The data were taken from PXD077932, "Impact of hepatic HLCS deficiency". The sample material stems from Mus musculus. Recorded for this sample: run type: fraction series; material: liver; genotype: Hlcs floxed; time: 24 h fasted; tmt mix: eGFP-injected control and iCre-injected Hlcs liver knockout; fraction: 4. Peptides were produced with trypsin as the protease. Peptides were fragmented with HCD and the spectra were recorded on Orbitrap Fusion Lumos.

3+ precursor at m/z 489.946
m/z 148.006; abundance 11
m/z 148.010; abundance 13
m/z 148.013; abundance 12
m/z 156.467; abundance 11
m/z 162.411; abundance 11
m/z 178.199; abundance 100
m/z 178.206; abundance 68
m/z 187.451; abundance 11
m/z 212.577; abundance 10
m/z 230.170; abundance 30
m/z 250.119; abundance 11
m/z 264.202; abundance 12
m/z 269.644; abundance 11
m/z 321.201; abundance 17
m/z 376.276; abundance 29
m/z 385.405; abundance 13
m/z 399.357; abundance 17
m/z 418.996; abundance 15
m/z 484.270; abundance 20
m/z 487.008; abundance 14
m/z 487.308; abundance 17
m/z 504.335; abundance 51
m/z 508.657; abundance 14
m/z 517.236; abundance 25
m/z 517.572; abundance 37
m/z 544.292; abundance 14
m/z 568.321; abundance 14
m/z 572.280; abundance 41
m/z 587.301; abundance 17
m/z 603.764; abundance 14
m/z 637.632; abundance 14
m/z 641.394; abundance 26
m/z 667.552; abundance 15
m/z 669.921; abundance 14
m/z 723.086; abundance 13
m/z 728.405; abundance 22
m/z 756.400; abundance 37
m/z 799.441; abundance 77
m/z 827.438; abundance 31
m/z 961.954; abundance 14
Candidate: RAQSELAAHQK[+229.1629]
Certainty: near certain
Molecular formula: C59[13C]4H107N20[15N]O19 | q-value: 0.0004 | Taxon: Mus musculus | Observed mass: 1466.816 Da
Fragment annotation:
799.441 → a8
504.335 → y2
572.280 → b5
756.400 → b7
827.438 → b8
230.170 → intact tag
376.276 → y1
641.394 → y3
728.405 → a7
484.270 → parent-NH3+++
487.308 → y2-NH3
321.201 → y3++